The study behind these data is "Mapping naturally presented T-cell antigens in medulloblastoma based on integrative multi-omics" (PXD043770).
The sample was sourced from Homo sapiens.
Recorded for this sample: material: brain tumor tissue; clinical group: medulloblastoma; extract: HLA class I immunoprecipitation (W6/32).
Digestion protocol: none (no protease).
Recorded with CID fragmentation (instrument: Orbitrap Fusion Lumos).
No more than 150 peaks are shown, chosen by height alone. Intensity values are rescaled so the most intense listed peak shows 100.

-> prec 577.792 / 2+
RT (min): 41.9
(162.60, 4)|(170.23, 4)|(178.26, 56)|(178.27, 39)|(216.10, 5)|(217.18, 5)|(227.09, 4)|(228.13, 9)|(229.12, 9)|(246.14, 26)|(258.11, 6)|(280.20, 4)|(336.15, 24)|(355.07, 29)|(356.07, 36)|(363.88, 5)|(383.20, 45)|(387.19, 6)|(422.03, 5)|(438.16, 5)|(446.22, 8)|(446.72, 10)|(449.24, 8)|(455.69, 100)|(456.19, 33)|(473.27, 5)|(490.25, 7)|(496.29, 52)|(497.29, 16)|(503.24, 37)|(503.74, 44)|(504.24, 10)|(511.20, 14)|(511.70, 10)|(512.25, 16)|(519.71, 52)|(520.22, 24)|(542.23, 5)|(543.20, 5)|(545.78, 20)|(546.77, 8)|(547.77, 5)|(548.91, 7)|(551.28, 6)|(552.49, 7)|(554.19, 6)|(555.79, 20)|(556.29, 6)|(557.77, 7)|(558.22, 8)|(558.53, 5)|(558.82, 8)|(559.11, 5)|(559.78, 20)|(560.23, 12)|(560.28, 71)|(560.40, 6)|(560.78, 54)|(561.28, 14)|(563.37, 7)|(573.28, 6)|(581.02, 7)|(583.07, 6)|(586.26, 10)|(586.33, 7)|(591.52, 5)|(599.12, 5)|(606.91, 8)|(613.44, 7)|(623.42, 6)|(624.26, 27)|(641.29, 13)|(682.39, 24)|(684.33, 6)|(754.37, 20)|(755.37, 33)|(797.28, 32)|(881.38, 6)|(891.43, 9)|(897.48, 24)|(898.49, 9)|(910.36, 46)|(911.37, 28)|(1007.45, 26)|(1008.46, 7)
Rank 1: QESQSVIHNL [almost certain, 99%]
PTMs: none | Elemental formula: C48H79N15O18 | Monoisotopic mass: 1153.5728 Da | Matched intensity: 27% | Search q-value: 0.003 | Species: Homo sapiens
Interpreted peaks: [(246.14, "y2"), (383.20, "y3"), (496.29, "y4"), (682.39, "y6"), (897.48, "y8"), (449.24, "y8++"), (258.11, "b2"), (560.23, "b5"), (512.25, "b9++"), (228.13, "y2-H2O"), (229.12, "y2-NH3"), (543.20, "b5-NH3"), (641.29, "b6-H2O"), (754.37, "b7-H2O"), (891.43, "b8-H2O"), (446.22, "b8-H2O++"), (503.24, "b9-H2O++"), (503.74, "b9-NH3++"), (497.29, "y4 M+1"), (504.24, "b9-NH3++ M+1"), (898.49, "y8 M+1")]